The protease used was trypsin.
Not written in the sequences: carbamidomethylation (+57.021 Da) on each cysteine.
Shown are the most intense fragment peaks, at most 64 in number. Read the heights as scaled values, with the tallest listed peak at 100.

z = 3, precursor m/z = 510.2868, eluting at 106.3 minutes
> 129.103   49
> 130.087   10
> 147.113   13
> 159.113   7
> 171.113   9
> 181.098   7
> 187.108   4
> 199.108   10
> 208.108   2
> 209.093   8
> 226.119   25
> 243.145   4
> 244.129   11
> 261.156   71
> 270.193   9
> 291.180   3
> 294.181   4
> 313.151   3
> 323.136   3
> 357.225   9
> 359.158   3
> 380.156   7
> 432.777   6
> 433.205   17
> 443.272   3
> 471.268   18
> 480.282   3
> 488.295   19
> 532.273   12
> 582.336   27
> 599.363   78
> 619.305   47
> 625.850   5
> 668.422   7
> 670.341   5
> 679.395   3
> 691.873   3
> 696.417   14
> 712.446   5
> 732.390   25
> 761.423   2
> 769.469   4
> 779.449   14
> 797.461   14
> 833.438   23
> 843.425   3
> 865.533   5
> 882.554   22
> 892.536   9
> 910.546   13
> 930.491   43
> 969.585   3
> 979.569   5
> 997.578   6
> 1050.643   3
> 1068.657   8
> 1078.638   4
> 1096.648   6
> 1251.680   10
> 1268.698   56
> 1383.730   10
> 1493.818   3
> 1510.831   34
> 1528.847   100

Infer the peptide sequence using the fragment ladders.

Given a precursor m/z of 510.2868 and a charge of 3+, the neutral mass equals 1527.839 Da.

The y ions, taken from the C-terminus, build up from water plus a proton (19.018):
y1 147.113: +128.095 = K
y2 261.156: +114.043 = N
y4 433.205: +172.049 = possibly D + G
y5 532.273: +99.068 = V
y6 619.305: +87.032 = S
y7 732.390: +113.085 = L/I
y8 833.438: +101.048 = T
y9 930.491: +97.053 = P
MH+ minus the last y ion: 598.35 = an open gap

The b ladder begins at 1.007 (a proton) and is read from the N-terminus:
b2 270.193: +269.186 = possibly L/I + R
b3 357.225: +87.032 = S
b4 471.268: +114.043 = N
b5 599.363: +128.095 = K
b6 696.417: +97.054 = P
b7 797.461: +101.044 = T
b8 910.546: +113.085 = L/I
b9 997.578: +87.032 = S
b10 1096.648: +99.070 = V
b12 1268.698: +172.050 = possibly D + G
From the final b ion to the full peptide (MH+, water subtracted): 242.14 = possibly E + L/I, or K + N

Together the steps give <269.186>SNKPTLSV<172.050>NK, with each open stretch written as its mass. Read L as L or I.

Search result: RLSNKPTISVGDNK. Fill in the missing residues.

269.186 Da is RL, whose residues add up to 269.185.
172.050 Da is GD, whose residues add up to 172.048.
Peptide mass: 1527.837 Da (calculated).

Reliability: high
Explained peaks: y1-H2O at 129.103 | y1-NH3 at 130.087 | y1 at 147.113 | internal SV-CO at 159.113 | internal PT-CO at 171.113 | internal PT-H2O at 181.098 | internal SV at 187.108 | internal PT at 199.108 | y2-H2O at 243.145 | y2-NH3 at 244.129 | y2 at 261.156 | b2 at 270.193 | b5-H2O++ at 291.180 | b3 at 357.225 | y3-NH3 at 359.158 | y4 at 433.205 | a4 at 443.272 | b4 at 471.268 | y5 at 532.273 | b5-NH3 at 582.336 | b5 at 599.363 | y6 at 619.305 | b12-H2O++ at 625.850 | a6 at 668.422 | b6-NH3 at 679.395 | b13++ at 691.873 | b6 at 696.417 | y7 at 732.390 | a7 at 769.469 | b7-H2O at 779.449 | b7 at 797.461 | y8 at 833.438 | a8 at 882.554 | b8-H2O at 892.536 | b8 at 910.546 | y9 at 930.491 | a9 at 969.585 | b9-H2O at 979.569 | b9 at 997.578 | a10 at 1068.657 | b10-H2O at 1078.638 | b10 at 1096.648 | b12-NH3 at 1251.680 | b12 at 1268.698 | parent at 1528.847